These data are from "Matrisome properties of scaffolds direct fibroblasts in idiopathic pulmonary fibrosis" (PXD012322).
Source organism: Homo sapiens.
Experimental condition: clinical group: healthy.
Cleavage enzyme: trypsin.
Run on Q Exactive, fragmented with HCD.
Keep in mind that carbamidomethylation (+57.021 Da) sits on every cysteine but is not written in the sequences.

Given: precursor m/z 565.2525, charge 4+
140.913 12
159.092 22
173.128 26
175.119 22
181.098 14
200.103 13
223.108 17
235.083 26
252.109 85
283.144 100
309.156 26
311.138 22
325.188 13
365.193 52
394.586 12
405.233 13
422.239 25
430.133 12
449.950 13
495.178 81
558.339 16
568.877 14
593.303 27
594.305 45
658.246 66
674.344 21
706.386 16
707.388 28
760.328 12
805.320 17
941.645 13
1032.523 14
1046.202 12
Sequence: YFESVLDREWQFYCCR
Estimated probability: 0.90
Molecular formula: C102H140N26O29S2; Monoisotopic mass: 2256.9721 Da; Error: +3.9 ppm; Intensity explained: 38%; Backbone bonds with an ion: 6 of 15; Protein match: Dermatopontin (DPT, Q07507); Species: Homo sapiens; Measured neutral mass: 2256.981 Da
Labelled peaks: W immonium 159.092, y1+ 175.119, a2+ 283.144, b2+ 311.138, y3+ 495.178, y4+ 658.246, y10++ 760.328, y5+ 805.320